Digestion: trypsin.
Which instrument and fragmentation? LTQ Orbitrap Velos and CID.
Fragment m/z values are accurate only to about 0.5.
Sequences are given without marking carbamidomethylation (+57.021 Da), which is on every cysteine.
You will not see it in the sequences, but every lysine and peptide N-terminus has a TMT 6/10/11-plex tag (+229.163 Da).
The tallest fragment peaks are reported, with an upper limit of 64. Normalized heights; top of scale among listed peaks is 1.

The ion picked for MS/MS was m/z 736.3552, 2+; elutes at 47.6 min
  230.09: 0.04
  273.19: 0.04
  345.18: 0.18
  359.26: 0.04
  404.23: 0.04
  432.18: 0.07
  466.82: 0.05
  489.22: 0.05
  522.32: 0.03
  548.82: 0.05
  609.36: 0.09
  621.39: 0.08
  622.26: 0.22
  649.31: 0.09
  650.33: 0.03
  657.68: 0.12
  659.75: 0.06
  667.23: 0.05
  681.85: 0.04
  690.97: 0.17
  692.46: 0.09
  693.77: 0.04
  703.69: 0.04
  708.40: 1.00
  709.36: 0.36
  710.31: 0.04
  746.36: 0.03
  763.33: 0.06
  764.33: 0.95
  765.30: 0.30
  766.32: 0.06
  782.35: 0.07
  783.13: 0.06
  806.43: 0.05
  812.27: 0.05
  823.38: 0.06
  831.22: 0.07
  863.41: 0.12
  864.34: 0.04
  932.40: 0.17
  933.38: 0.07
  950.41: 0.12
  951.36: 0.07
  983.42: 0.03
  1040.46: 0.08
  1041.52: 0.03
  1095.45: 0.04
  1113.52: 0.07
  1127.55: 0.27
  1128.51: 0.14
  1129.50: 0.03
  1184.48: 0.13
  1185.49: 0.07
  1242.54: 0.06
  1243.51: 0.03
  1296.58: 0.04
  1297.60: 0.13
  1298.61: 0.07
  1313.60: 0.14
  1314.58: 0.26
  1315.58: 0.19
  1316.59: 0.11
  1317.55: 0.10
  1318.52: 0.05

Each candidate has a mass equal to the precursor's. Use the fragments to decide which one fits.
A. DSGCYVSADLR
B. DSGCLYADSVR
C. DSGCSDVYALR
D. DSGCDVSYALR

D; DSGCDVSYALR. b and y ions matched to peaks: 11 for A, 10 for B, 15 for C and 18 for D.

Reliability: 99%
Explained peaks: 359.26 = y3+, 522.32 = y4+, 609.36 = y5+, 708.40 = y6+, 823.38 = y7+, 983.42 = y8+, 1040.46 = y9+, 1127.55 = y10+, 345.18 = b1+, 432.18 = b2+, 489.22 = b3+, 649.31 = b4+, 764.33 = b5+, 863.41 = b6+, 950.41 = b7+, 1113.52 = b8+, 1184.48 = b9+, 1297.60 = b10+, 806.43 = y7-NH3+, 746.36 = b5-H2O+, 932.40 = b7-H2O+, 1095.45 = b8-H2O+, 404.23 = a2+, 621.39 = a4+, 650.33 = b4+ isotope, 709.36 = y6+ isotope, 765.30 = b5+ isotope, 864.34 = b6+ isotope, 933.38 = b7-H2O+ isotope, 951.36 = b7+ isotope, 1041.52 = y9+ isotope, 1128.51 = y10+ isotope, 1185.49 = b9+ isotope, 1298.61 = b10+ isotope